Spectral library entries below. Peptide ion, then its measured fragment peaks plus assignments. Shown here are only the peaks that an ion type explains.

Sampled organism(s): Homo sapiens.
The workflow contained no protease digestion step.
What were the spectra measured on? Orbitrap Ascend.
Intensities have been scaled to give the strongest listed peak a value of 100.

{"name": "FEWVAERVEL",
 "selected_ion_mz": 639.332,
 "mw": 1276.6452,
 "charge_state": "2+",
 "msms": [[120.081,32,"imm F"],[159.092,40,"imm W"],[243.134,17,"y2-H2O"],[249.124,43,"a2"],[258.161,10,"internal WV-CO"],[277.119,20,"b2"],[286.155,7,"internal WV"],[463.198,15,"b3"],[516.318,10,"y4"],[645.356,15,"y5"],[716.394,100,"y6"],[815.463,65,"y7"],[989.526,11,"a8"],[1001.542,94,"y8"],[1017.511,13,"b8"],[1146.552,10,"b9"]]}
Reliability: 99%

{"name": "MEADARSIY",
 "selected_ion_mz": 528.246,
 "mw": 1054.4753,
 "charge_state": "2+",
 "msms": [[136.076,15,"imm Y"],[173.129,2,"internal SI-CO"],[182.081,20,"y1"],[201.123,5,"internal SI"],[233.096,34,"a2"],[261.091,24,"b2"],[609.336,42,"y5"],[674.293,4,"b6"],[724.364,27,"y6"],[761.324,4,"b7"],[795.399,100,"y7"],[846.415,6,"a8"],[874.411,11,"b8"],[906.428,7,"y8-H2O"],[924.443,56,"y8"]]}
Reliability: 99%

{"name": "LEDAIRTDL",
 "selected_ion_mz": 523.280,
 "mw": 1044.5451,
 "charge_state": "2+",
 "msms": [[132.102,10,"y1"],[215.139,32,"a2"],[225.124,2,"b2-H2O"],[229.119,4,"y2-H2O"],[243.134,20,"b2"],[358.161,5,"b3"],[504.279,7,"y4"],[617.362,5,"y5"],[688.400,12,"y6"],[786.396,13,"y7-NH3"],[803.427,100,"y7"],[914.462,11,"b8"],[932.474,29,"y8"]]}
Reliability: 99%

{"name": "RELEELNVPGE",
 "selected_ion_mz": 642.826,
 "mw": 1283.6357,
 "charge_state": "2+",
 "msms": [[127.087,2,"internal PG-CO"],[148.061,2,"y1"],[155.081,7,"internal PG"],[205.082,3,"y2"],[284.124,3,"y3-H2O"],[302.135,64,"y3"],[528.275,2,"b4"],[657.322,6,"b5"],[770.404,6,"b6"],[856.454,3,"a7"],[884.448,37,"b7"],[955.521,78,"a8"],[983.516,100,"b8"]]}
Reliability: 99%

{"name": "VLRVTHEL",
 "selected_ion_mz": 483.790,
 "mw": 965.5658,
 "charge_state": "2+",
 "msms": [[110.071,6,"imm H"],[132.102,3,"y1"],[185.165,2,"a2"],[243.134,15,"y2-H2O"],[369.261,2,"b3"],[398.203,3,"y3"],[434.258,1,"y7²⁺"],[468.329,2,"b4"],[499.251,1,"y4"],[541.382,1,"a5"],[551.365,1,"b5-H2O"],[569.377,12,"b5"],[678.442,39,"a6"],[688.430,8,"b6-H2O"],[706.436,59,"b6"],[737.395,1,"y6-NH3"],[754.426,2,"y6"],[807.483,13,"a7"],[835.480,64,"b7"],[867.507,3,"y7"],[966.573,100,"prec"]]}
Reliability: 99%